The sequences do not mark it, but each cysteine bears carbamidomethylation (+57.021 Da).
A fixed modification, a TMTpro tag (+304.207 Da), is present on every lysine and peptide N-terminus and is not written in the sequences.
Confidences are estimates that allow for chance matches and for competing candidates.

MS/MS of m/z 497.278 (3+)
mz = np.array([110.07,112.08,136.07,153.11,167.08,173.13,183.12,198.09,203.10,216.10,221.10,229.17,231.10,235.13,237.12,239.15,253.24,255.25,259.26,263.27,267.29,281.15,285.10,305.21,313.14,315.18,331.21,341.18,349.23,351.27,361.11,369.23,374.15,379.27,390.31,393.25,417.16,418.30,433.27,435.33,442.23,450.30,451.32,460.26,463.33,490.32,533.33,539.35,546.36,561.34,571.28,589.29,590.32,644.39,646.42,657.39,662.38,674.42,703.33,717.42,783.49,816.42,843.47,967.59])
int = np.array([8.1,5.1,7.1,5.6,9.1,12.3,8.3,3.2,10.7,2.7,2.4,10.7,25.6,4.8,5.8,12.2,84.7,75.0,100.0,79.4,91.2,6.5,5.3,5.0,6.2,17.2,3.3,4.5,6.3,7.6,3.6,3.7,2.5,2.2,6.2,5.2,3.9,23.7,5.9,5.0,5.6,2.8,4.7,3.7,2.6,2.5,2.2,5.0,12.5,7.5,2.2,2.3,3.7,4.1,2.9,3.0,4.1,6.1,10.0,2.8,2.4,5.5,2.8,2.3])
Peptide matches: {"IQQLNEEVGR": "90%"}
PTMs: only the fixed ones
Formula: C57[13C]7H109N17[15N]2O21
Theoretical neutral mass: 1488.8221 Da
Backbone bonds with an ion: 7 of 9
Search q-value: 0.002
Ions assigned:
- b1, 418.30
- b2, 546.36
- y6, 703.33
- a1, 390.31
- b3, 674.42
- y7, 816.42
- cleaved tag, 305.21
- y4, 460.26
- y3, 331.21
- b3-NH3, 657.39
- a3, 646.42
- y5, 589.29
- y5-H2O, 571.28

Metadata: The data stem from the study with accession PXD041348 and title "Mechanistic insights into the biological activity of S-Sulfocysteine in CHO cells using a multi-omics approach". This one is from Cricetulus griseus. Recorded for this sample: run type: fraction series; strain: CHO-K1 GS; material: cells; extract: tryptic peptides, high pH reversed-phase fraction; fraction: fraction 2. The protein sample was treated with trypsin for digestion. Instrument for these spectra: timsTOF Pro.